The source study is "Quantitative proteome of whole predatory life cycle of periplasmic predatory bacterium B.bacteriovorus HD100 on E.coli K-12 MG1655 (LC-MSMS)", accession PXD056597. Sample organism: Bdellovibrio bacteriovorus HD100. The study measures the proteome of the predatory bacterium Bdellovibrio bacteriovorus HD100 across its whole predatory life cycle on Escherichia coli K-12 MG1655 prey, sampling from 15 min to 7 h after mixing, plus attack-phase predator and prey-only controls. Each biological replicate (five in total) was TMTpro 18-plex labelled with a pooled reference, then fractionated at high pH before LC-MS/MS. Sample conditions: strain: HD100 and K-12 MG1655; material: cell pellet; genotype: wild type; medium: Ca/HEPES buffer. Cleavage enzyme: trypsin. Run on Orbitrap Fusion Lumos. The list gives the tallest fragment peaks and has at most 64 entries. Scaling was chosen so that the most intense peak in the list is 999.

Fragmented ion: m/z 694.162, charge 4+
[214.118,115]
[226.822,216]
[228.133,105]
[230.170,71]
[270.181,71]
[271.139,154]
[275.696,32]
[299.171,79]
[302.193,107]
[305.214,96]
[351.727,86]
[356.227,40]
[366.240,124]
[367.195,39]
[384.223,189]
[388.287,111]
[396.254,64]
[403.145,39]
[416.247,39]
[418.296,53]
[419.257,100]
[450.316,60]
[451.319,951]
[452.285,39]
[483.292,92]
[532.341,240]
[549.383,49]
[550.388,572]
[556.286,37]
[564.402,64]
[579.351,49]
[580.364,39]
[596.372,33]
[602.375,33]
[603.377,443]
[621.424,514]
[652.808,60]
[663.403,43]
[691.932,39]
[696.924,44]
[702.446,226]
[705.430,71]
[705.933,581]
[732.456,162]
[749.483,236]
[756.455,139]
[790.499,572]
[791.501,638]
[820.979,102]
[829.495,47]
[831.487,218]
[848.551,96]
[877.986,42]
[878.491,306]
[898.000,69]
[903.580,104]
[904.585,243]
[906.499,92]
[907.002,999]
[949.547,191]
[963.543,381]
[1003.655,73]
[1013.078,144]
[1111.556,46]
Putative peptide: (tmtpro)-NLAVEFK(tmtpro)TEDGIVQAVK(tmtpro)
Probability correct: 0.99
Mods: a TMTpro tag on the N-terminus, a TMTpro tag on K7 and a TMTpro tag on K17
Calculated mass: 2772.6207 Da
Bond coverage: 15 of 16
Organism: Bdellovibrio bacteriovorus
Observed mass: 2772.619 Da
Order not fixed by the main ion series: F6-K7
Matched peaks:
mz,ion
228.133,int. VQ
270.181,int. GIV
275.696,y2++
299.171,int. VQA
305.214,whole tag
403.145,int. TEDG
419.257,b1
451.319,y1
532.341,b2
550.388,y2
603.377,b3
621.424,y3
663.403,int. K(tmtpro)TE
696.924,b7-H2O++
702.446,b4
705.933,b7++
732.456,y4-NH3
749.483,y4
756.455,b8++
820.979,b9++
831.487,b5
848.551,y5
878.491,b10++
898.000,b11-H2O++
907.002,b11++
963.543,b12++
1013.078,b13++